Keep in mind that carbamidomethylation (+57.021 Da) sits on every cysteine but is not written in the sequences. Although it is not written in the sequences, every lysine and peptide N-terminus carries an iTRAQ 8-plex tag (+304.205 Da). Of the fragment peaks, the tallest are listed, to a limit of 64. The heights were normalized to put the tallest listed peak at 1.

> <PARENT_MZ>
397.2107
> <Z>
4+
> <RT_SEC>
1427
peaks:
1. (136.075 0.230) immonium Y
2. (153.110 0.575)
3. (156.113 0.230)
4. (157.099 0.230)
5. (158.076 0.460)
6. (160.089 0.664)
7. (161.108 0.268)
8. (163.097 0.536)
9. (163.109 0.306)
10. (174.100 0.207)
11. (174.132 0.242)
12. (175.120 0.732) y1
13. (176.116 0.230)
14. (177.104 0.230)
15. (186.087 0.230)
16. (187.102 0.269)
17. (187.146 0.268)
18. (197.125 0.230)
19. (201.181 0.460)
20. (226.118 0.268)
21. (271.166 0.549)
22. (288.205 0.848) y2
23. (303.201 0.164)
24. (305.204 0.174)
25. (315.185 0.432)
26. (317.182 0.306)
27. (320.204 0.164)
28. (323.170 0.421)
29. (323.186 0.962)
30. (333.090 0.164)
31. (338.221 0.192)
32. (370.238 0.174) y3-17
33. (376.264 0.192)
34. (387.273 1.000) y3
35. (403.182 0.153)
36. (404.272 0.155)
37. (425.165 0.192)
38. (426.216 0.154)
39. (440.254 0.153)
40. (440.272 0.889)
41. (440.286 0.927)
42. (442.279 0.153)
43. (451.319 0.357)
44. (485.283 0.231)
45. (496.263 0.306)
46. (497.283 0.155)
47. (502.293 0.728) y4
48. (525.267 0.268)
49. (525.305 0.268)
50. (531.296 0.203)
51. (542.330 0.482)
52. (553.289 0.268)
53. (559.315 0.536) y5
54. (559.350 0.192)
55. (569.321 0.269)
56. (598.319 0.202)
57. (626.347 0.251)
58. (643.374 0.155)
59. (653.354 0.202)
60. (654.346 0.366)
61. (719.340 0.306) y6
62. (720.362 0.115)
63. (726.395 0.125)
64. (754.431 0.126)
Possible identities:
1. ITYGQCGDVLR (confident, 99%)
Precursor error: -6.3 ppm
Cleavages seen: 6 of 10
Neutral mass: 1584.814 Da
Stretches of unproven order: I1-Q5

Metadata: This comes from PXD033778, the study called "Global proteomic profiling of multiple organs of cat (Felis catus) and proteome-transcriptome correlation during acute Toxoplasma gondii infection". The sample was taken from Felis catus. Sample details: time: 7 days post-infection. Proteins were subjected to digestion with trypsin. For these measurements the instrument was TripleTOF 5600.